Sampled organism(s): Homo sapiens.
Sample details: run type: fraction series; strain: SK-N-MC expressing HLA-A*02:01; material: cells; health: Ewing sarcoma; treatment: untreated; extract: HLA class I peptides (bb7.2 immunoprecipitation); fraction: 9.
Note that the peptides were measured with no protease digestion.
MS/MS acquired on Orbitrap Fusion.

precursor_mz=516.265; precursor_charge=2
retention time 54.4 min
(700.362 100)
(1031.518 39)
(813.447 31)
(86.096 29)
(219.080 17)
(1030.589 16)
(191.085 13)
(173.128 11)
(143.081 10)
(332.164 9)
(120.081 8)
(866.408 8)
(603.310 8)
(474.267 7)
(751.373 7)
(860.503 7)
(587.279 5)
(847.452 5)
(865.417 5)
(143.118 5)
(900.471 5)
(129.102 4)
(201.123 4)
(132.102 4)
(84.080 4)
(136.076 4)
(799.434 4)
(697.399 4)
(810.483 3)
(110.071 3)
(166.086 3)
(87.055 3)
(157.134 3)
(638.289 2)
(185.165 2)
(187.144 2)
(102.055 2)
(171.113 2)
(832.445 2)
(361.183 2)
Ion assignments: 700.362 y6; 1031.518 precursor; 813.447 y7; 86.096 immonium L/I; 219.080 b2; 191.085 a2; 332.164 b3; 603.310 y5; 474.267 y4; 132.102 y1; 102.055 immonium E
Top candidate: SMLPEGERL (confident, 99%)
PTMs: none
Formula: C43H74N12O15S
Theoretical neutral mass: 1030.5117 Da
Explained intensity: 64%
Protein: BLOC-1-related complex subunit 5 (BORCS5, Q969J3)
Stretches of unproven order: S1-M2, G6-R8